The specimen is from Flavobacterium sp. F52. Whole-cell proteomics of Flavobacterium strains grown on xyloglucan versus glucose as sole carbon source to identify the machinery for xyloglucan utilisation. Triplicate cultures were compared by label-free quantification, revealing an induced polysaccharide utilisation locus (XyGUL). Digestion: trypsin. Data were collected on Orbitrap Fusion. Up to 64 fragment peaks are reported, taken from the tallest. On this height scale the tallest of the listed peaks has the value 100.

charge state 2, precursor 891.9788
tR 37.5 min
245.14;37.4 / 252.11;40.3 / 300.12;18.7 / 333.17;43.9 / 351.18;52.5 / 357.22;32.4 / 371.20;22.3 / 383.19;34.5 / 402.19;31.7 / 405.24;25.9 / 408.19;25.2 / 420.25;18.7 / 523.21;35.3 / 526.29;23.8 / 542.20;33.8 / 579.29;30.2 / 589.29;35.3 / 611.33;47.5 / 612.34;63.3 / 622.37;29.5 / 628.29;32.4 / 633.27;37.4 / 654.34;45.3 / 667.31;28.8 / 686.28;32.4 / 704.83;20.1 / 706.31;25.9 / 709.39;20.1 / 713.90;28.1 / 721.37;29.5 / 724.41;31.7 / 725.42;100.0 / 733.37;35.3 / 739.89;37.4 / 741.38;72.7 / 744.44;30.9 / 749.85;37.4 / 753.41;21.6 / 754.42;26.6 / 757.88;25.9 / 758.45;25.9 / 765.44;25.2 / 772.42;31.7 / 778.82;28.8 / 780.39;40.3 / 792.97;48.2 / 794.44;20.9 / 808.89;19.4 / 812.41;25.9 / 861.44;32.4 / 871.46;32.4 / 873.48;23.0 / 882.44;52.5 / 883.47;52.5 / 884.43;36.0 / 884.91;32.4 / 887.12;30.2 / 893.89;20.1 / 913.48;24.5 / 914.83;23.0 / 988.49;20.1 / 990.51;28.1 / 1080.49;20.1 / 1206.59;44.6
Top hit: HNVLFIADEVQTGIAR (prob. 0.90)
Mods: none
Chemical formula: C79H127N23O24
Calculated mass: 1781.9424 Da
Precursor mass error: +0.3 ppm
Share of listed intensity explained: 16%
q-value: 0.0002
Order not shown by the fragments: H1-N2, L4-F5, V10-R16
Identified fragments: b2+ at 252.11; b3-H2O+ at 333.17; b3+ at 351.18; b5+ at 611.33; b6+ at 724.41; y7+ at 744.44; y8+ at 873.48; p-NH3++ at 883.47; y9+ at 988.49